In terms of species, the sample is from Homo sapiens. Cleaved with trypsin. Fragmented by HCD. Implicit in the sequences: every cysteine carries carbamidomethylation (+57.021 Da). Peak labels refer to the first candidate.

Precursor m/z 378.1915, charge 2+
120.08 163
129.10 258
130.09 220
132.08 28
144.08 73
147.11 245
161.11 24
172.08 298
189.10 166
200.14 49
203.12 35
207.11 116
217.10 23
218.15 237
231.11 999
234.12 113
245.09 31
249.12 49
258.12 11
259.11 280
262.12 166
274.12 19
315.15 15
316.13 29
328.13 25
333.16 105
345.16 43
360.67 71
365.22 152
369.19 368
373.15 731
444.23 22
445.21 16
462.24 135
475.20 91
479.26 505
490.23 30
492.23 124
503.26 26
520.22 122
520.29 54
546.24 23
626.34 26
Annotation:
  147.11 y1 +K
  218.15 y2 +A
  365.22 y3 +F
  479.26 y4 +N
  626.34 y5 +F
  129.10 y1-H2O
  130.09 y1-NH3
  200.14 y2-H2O
  462.24 y4-NH3
  259.11 b2-H2O
  373.15 b3-H2O
  520.22 b4-H2O
  249.12 a2
  369.19 precursor-H2O++
  234.12 internal FN-CO
  262.12 internal FN
  333.16 internal NFA
  120.08 imm. F
Peptide: (ac)-SFNFAK (very strong)
Mods: acetylation on the N-terminus | Chemical formula: C36H50N8O10 | Calculated monoisotopic mass: 754.3650 Da | Bonds covered: 5 of 5 | Residues whose order the peaks leave open: none